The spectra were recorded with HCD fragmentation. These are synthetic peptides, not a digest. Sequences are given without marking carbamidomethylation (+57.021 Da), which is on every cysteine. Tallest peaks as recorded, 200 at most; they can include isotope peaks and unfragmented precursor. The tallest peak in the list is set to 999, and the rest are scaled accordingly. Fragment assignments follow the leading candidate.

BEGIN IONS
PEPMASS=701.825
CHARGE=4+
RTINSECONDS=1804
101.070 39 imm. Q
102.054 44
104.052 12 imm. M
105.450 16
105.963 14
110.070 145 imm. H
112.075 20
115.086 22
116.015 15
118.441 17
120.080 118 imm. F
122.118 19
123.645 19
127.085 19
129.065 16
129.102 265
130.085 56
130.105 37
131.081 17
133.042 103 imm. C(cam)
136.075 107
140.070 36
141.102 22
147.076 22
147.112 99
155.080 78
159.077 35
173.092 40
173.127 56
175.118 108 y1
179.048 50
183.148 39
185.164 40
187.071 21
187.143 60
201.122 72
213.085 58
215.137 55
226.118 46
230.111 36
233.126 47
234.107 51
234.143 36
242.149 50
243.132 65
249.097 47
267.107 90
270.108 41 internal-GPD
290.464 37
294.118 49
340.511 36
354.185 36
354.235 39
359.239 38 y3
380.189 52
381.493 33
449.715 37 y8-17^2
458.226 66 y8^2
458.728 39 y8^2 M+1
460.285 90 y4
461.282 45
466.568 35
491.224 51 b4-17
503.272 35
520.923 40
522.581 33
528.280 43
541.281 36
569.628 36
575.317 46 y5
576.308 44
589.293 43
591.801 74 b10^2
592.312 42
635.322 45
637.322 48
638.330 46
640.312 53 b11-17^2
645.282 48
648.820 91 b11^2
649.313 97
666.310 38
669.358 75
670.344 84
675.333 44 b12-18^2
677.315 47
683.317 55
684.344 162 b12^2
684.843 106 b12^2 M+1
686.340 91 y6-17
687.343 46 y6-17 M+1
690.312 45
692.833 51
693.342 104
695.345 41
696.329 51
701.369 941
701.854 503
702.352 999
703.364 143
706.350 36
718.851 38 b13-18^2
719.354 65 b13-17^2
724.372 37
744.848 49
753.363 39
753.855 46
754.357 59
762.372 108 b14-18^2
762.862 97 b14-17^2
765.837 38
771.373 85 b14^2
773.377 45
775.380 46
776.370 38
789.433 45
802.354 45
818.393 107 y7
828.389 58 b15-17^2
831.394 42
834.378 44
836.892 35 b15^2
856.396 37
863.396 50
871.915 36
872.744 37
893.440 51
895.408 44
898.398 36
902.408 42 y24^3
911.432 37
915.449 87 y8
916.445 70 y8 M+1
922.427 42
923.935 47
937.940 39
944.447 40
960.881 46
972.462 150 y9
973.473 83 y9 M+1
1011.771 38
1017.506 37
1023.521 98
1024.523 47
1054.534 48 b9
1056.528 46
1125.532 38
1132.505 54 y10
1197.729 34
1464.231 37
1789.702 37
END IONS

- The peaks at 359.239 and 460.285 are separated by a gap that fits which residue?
  It works out to 101.046, which fits threonine (T) (residue mass 101.048).

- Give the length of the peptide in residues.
  It contains 25 residues.

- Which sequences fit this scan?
  VDHRGLTFQQNASSMCGPDQDTAIR
Certainty: 0.99

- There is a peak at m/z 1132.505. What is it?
  You are looking at y10 at m/z 1132.505, which corresponds to the last 10 residues (CGPDQDTAIR), charge 1+.

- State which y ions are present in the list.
  y1, y3, y4, y5, y7, y8, y9, y10 and y24.